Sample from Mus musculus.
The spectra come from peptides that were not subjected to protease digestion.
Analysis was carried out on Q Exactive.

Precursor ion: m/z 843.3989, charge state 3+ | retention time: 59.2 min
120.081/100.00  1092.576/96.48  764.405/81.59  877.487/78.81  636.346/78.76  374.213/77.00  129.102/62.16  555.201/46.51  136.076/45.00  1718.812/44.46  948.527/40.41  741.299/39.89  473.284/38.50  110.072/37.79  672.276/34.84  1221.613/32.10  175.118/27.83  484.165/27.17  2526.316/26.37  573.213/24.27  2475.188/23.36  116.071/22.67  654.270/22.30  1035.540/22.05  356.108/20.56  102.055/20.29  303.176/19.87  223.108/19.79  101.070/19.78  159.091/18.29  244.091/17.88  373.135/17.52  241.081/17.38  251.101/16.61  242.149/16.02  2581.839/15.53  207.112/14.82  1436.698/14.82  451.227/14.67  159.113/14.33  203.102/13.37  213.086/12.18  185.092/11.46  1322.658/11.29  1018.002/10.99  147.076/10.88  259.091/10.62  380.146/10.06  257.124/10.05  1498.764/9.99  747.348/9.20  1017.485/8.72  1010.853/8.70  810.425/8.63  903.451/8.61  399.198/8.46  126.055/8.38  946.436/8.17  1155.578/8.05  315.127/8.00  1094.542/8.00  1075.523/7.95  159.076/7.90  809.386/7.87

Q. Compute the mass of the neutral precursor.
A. M = (m/z − 1.00728) × 3 = 2527.175 Da.

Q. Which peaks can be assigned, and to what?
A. 175.118 -> y1 +R; 303.176 -> y2 +Q; 374.213 -> y3 +A; 473.284 -> y4 +V; 636.346 -> y5 +Y; 764.405 -> y6 +Q; 877.487 -> y7 +L; 948.527 -> y8 +A; 1035.540 -> y9 +S; 1092.576 -> y10 +G; 1221.613 -> y11 +E; 1322.658 -> y12 +T; 1436.698 -> y14 +GG; 259.091 -> b2 +EE; 573.213 -> b5 +DQA; 672.276 -> b6 +V; 241.081 -> b2-18; 356.108 -> b3-18; 484.165 -> b4-18; 555.201 -> b5-18; 654.270 -> b6-18; 741.299 -> b7-18; 102.055 -> a1; 159.076 -> int(GT); 242.149 -> int(LQ); 244.091 -> int(DQ); 315.127 -> int(DQA); 373.135 -> int(EDQ); 101.070 -> immonium Q; 120.081 -> immonium F; 136.076 -> immonium Y

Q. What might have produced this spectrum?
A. EEDQAVSVSFGGTEGSALQYVAQR, 99%

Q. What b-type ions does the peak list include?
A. b2, b5 and b6.